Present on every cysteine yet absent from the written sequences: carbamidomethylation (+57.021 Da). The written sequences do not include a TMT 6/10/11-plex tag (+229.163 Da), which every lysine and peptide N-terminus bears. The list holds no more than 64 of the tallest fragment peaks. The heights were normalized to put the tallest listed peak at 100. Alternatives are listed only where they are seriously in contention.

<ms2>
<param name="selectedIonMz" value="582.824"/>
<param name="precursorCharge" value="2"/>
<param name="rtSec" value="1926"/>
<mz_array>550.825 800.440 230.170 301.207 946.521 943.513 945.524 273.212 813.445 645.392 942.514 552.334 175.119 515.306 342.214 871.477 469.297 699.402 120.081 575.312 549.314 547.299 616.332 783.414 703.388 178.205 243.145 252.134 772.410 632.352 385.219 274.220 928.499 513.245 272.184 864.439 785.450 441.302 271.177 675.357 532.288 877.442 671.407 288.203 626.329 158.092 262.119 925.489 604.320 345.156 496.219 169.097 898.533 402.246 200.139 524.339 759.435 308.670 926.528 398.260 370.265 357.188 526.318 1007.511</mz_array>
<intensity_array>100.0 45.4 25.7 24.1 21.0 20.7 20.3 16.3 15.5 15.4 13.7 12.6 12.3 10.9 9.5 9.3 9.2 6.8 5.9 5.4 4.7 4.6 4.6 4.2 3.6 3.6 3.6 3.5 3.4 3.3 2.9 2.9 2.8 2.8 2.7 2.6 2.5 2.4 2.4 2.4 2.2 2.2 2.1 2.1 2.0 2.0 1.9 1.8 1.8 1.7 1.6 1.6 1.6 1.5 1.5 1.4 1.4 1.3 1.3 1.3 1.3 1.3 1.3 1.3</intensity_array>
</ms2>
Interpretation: APAM(+15.99)FNIR, 99%
Formula: C49[13C]4H86N13[15N]O13S
Calculated mass: 1163.6324 Da
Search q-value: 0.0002
Neutral mass: 1163.633 Da
Explained peaks:
175.119  y1
288.203  y2
402.246  y3
549.314  y4
864.439  y7
301.207  b1
398.260  b2
469.297  b3
616.332  b4
877.442  b6
158.092  y1-NH3
271.177  y2-NH3
385.219  y3-NH3
532.288  y4-NH3
632.352  y5-CH4SO
703.388  y6-CH4SO
800.440  y7-CH4SO
552.334  b4-CH4SO
699.402  b5-CH4SO
813.445  b6-CH4SO
926.528  b7-CH4SO
273.212  a1
370.265  a2
441.302  a3
550.825  p-CH4SO++
120.081  imm(F)
230.170  cleaved tag

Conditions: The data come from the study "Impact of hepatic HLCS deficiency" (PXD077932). The sample was prepared from Mus musculus. Sample details: run type: fraction series; material: liver; genotype: Hlcs floxed; time: 24 h fasted; tmt mix: eGFP-injected control and iCre-injected Hlcs liver knockout; fraction: 2. Protein digestion was performed with trypsin. Tandem mass spectra were obtained on Orbitrap Fusion Lumos by means of HCD fragmentation.